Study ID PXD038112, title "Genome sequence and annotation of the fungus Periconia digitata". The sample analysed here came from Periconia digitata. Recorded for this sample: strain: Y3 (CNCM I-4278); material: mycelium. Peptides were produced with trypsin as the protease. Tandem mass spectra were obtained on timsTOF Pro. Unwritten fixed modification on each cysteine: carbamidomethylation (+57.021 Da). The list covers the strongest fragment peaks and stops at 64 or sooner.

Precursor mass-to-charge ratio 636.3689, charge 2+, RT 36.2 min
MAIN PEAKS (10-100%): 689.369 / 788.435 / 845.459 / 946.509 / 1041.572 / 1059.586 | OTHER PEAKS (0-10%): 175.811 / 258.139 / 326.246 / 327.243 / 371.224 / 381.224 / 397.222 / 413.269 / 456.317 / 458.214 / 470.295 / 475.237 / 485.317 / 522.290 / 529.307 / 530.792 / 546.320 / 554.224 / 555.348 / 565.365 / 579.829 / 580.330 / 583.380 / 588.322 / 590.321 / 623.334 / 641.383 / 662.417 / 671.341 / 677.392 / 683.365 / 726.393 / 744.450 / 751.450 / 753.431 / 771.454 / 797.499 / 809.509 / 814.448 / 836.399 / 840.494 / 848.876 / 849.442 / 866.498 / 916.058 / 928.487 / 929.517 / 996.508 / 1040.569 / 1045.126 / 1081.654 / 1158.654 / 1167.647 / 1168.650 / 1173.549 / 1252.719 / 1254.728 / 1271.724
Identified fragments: 475.237: y4; 588.322: y5; 689.369: y6; 788.435: y7; 845.459: y8; 946.509: y9; 1059.586: y10; 1158.654: y11; 579.829: y11++; 326.246: b3; 583.380: b6; 797.499: b8; 458.214: y4-NH3; 928.487: y9-H2O; 1041.572: y10-H2O; 565.365: b6-H2O; 371.224: internal VLTG
Best match: LVLTGVTLWGGR
Reliability: 99%
PTMs: none
Monoisotopic mass: 1270.7398 Da
Precursor error: -13.0 ppm
Matched intensity: 74%
Cleavages seen: 8 of 11
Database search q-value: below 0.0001
Protein: DUF1295-domain-containing protein (PDIGIT_LOCUS117, A0A9W4U3P1)
Residues: 133-144
Taxon: Periconia digitata
Order taken from the database: W9-R12